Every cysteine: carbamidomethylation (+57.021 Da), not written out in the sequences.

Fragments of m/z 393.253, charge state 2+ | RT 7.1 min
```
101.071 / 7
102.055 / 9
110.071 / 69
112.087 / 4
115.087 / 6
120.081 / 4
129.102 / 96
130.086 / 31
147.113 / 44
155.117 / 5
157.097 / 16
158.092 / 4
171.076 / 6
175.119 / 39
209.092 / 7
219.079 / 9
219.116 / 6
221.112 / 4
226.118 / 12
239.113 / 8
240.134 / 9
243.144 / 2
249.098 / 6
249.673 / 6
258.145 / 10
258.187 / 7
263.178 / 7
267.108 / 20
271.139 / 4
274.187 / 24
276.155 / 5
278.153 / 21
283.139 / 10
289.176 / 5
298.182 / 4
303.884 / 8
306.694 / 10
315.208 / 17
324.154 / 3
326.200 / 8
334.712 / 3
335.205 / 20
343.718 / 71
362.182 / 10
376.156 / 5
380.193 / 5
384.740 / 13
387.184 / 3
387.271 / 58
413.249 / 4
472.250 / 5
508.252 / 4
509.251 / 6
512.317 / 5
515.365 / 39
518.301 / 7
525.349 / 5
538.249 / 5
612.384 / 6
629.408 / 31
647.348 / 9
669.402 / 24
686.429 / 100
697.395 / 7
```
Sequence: VGNKLVR [very high]
Modifications: none; Molecular formula: C34H64N12O9; Monoisotopic mass: 784.4919 Da; Bonds covered: 6 of 6; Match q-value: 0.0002; From protein: Septin-8 (SEPTIN8, Q92599); Species: Homo sapiens; Measured neutral mass: 784.491 Da
Interpreted peaks: 175.12 [y1], 274.19 [y2], 387.27 [y3], 515.37 [y4], 258.19 [y4++], 629.41 [y5], 315.21 [y5++], 686.43 [y6], 343.72 [y6++], 157.10 [b2], 271.14 [b3], 512.32 [b5], 158.09 [y1-NH3], 249.67 [y4-NH3++], 612.38 [y5-NH3], 306.69 [y5-NH3++], 669.40 [y6-NH3], 335.21 [y6-NH3++], 129.10 [a2], 243.14 [a3], 384.74 [precursor-NH3++], 413.25 [internal-GNKL], 112.09 [R-NH3 immonium]

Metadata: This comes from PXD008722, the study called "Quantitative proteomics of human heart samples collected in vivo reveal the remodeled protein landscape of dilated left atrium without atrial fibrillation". Species: Homo sapiens. Conditions of this sample: material: right atrium biopsy; clinical group: mitral valve regurgitation; fraction: 3. Proteins were proteolysed with trypsin. Fragmentation was carried out by HCD, with Q Exactive as the instrument.